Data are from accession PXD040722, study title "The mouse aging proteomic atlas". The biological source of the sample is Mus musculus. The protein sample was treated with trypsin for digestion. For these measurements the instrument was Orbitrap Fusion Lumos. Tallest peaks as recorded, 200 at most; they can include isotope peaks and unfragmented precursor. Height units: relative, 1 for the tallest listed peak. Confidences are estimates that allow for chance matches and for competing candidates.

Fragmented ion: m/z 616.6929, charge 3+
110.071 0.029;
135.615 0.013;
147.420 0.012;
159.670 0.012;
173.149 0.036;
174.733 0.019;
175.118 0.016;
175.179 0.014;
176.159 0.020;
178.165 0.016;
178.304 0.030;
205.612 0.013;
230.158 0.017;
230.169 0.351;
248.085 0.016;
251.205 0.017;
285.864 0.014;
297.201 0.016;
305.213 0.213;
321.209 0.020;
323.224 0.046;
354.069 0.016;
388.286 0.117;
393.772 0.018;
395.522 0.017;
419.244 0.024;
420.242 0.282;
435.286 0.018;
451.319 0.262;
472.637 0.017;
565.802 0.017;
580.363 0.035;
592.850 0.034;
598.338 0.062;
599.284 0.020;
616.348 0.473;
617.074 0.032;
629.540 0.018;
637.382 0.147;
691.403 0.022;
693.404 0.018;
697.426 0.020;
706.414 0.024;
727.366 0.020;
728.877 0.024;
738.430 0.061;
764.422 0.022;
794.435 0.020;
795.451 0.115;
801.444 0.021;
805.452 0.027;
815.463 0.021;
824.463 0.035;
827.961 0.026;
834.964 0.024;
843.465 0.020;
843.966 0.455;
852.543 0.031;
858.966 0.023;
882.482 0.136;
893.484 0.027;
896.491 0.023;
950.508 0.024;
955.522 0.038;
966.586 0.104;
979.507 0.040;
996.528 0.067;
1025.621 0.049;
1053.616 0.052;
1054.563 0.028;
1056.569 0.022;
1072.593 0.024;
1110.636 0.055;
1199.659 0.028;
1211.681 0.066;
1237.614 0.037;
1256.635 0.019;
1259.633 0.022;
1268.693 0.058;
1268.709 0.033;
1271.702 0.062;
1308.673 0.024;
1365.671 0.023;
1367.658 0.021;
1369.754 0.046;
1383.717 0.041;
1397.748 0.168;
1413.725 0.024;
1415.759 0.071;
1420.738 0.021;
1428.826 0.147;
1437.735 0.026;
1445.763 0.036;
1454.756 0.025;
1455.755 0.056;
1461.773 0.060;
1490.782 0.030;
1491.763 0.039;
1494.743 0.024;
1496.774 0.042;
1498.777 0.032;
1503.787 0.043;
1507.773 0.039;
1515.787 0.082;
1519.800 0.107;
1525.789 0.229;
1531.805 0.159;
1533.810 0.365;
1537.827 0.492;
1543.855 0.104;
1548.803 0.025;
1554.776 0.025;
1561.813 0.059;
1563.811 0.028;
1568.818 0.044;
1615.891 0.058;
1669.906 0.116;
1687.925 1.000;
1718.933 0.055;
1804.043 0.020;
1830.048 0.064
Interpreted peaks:
451.319: y1 +K(tmtpro)
580.363: y2 +E
637.382: y3 +G
738.430: y4 +T
795.451: y5 +G
882.482: y6 +S
996.528: y7 +N
1428.826: y8 +K(tmtpro)
420.242: b1 +(tmtpro)-D
852.543: b2 +K(tmtpro)
966.586: b3 +N
1053.616: b4 +S
1110.636: b5 +G
1211.681: b6 +T
1268.709: b7 +G
1397.748: b8 +E
979.507: y7-NH3
1025.621: a4
1369.754: a8
691.403: int. K(tmtpro)NSG
305.213: tag ion
Proposed sequence: (tmtpro)-DK(tmtpro)NSGTGEK(tmtpro)
Estimated probability: 99%
Modifications: a TMTpro tag on the N-terminus, a TMTpro tag on K2 and a TMTpro tag on K9; Precursor error: -0.1 ppm; Matched intensity: 25%; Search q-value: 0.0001; Protein: Myelin expression factor 2 (Myef2, Q8C854); Species: Mus musculus; Precursor neutral mass: 1847.057 Da